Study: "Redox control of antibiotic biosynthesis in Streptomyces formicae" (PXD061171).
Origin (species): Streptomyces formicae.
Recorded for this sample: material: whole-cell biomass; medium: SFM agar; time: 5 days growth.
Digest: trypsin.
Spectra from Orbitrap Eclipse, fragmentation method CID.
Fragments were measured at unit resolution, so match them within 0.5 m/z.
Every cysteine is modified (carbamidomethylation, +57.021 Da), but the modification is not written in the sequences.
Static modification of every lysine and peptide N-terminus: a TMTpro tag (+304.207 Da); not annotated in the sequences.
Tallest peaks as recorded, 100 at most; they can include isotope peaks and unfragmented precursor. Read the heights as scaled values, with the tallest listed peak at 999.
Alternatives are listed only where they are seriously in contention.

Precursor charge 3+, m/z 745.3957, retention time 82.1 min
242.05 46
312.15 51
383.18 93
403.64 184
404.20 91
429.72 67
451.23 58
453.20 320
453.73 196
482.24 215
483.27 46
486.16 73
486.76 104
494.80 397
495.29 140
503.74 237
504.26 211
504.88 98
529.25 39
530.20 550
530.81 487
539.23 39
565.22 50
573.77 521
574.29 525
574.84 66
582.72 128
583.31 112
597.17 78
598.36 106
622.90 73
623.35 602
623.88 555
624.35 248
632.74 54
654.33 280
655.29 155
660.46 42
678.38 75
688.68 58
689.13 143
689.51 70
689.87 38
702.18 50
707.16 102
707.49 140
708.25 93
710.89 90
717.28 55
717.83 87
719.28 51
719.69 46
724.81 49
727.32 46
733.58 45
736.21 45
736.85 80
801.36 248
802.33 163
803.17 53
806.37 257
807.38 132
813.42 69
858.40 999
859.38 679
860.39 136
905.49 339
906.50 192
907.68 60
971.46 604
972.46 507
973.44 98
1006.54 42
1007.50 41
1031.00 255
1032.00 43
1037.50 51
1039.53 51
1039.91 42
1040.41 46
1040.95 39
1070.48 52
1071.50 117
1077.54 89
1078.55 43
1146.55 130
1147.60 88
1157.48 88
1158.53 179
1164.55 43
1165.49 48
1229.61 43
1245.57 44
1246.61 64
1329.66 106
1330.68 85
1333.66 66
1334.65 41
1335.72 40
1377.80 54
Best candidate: DGTEVVTASVLGFGDVAHR, probability 99%
Elemental formula: C91[13C]7H157N25[15N]2O32; Calculated mass: 2233.1664 Da; Bond coverage: 13 of 18
Fragment matches:
y2	312.15
y3	383.18
y4	482.24
y6	654.33
y7	801.36
y8	858.40
y8(2+)	429.72
y9	971.46
y9(2+)	486.76
y10	1070.48
y11	1157.48
y13	1329.66
b5	806.37
b5(2+)	403.64
b6	905.49
b6(2+)	453.20
b7	1006.54
b8	1077.54
b9	1164.55
b9(2+)	582.72
b11(2+)	689.13
b12(2+)	717.83
b18(2+)	1031.00
b9-H2O	1146.55
b9-H2O(2+)	573.77
b10-H2O(2+)	623.35
y4 iso1	483.27
y6 iso1	655.29
y7 iso1	802.33
b5 iso1	807.38
y8 iso1	859.38
b6 iso1	906.50
b8 iso1	1078.55
b9-H2O iso1	1147.60
y13 iso1	1330.68